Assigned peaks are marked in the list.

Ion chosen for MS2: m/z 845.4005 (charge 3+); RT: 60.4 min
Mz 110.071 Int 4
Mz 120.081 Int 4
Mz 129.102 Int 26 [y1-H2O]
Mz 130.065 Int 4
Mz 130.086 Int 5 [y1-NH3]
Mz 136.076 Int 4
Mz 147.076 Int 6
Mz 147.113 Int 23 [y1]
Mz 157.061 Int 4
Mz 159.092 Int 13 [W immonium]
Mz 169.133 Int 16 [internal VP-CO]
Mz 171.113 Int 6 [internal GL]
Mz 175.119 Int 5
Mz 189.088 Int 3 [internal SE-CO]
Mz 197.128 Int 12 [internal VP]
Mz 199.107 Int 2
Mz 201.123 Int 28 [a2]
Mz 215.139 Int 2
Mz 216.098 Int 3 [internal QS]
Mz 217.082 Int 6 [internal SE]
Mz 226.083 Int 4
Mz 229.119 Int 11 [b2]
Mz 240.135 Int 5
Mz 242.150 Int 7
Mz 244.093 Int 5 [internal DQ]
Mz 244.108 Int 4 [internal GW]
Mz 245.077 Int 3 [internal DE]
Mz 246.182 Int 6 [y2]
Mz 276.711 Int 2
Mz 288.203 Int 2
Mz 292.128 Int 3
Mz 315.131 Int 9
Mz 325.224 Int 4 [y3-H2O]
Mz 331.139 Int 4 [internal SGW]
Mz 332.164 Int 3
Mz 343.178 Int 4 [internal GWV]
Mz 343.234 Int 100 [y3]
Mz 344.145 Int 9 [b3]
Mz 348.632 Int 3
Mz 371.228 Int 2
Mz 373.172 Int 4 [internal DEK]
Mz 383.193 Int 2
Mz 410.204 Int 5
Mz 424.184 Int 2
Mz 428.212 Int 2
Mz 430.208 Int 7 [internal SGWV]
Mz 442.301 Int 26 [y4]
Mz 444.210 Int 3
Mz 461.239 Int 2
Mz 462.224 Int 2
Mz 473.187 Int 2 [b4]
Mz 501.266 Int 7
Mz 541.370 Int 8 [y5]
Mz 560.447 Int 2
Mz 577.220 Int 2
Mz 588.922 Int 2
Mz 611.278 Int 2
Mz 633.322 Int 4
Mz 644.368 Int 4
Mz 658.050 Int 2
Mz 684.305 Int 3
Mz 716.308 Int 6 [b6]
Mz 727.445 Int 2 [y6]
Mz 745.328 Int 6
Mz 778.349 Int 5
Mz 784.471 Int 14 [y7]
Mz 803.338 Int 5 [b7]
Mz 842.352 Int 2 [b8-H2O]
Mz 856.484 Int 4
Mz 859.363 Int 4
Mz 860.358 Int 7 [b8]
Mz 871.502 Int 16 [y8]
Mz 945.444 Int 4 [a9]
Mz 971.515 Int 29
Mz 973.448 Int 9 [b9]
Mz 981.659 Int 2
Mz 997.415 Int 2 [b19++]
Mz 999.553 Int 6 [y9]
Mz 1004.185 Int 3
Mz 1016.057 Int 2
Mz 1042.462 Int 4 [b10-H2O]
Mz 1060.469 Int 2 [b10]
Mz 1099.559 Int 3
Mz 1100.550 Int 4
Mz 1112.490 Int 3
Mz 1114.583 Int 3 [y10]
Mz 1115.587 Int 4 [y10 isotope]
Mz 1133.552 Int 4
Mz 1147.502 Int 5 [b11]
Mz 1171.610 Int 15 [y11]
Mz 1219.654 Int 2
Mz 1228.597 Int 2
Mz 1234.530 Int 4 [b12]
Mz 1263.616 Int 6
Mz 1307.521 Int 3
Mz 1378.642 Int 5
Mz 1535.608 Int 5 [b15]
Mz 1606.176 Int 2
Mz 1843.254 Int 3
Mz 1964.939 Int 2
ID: DLDEKDSGLSSSEGDQSGWVVPVK 99%
Molecular formula: C107H168N28O43
Theoretical neutral mass: 2533.1820 Da
Error: -0.9 ppm
Explained intensity: 67%
Bonds covered: 21 of 23
Protein match: Fibrous sheath-interacting protein 1 (FSIP1, Q8NA03)
Protein's organism: Homo sapiens
Measured neutral mass: 2533.180 Da

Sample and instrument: Organism: Homo sapiens. Sample details: clinical group: histologically normal; time: adult; material: testis; extract: basic reversed-phase peptide fractionation; method: basic reversed-phase fractionation, LTQ Orbitrap Elite; fraction: 02. Digestion protease: trypsin. The fragments were produced by HCD.